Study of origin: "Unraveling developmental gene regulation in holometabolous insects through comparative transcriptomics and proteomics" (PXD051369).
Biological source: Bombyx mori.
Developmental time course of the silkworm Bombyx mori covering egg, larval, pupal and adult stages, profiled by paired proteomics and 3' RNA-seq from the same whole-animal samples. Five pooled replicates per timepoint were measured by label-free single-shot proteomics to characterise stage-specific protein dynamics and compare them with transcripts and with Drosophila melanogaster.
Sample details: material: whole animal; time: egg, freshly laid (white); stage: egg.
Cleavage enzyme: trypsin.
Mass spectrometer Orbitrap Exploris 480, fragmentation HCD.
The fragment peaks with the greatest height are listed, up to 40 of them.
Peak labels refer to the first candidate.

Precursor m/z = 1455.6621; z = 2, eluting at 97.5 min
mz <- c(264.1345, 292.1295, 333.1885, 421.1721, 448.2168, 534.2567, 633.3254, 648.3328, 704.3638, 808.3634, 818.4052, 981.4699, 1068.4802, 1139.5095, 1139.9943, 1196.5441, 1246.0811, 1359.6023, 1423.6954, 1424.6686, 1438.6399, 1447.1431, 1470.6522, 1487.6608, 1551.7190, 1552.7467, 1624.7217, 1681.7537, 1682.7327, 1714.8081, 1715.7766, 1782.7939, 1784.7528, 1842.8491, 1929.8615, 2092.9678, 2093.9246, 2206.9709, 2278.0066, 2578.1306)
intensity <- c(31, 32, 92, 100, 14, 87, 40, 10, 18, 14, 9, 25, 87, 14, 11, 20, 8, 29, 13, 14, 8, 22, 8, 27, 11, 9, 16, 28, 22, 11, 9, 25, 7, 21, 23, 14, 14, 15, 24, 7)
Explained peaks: 264.1345 [a2]; 292.1295 [b2]; 333.1885 [y3]; 421.1721 [b3]; 448.2168 [y4]; 534.2567 [b4]; 633.3254 [b5]; 648.3328 [y6]; 704.3638 [b6]; 808.3634 [y7]; 818.4052 [b7]; 981.4699 [b8]; 1068.4802 [y9]; 1139.5095 [y19^2]; 1196.5441 [y10]; 1359.6023 [y11]; 1447.1431 [precursor-NH3^2]; 1487.6608 [y12]; 1551.7190 [b13]; 1624.7217 [y13]; 1681.7537 [y14]; 1782.7939 [y15]; 1842.8491 [b15]; 1929.8615 [y16]; 2206.9709 [y18]; 2278.0066 [y19]; 2578.1306 [b21]
Hits: {"(+57.02)-AYELVANYFTGHQYQPYC(+57.02)SIDGTR": "moderate, 75%"}
Measured neutral mass: 2909.310 Da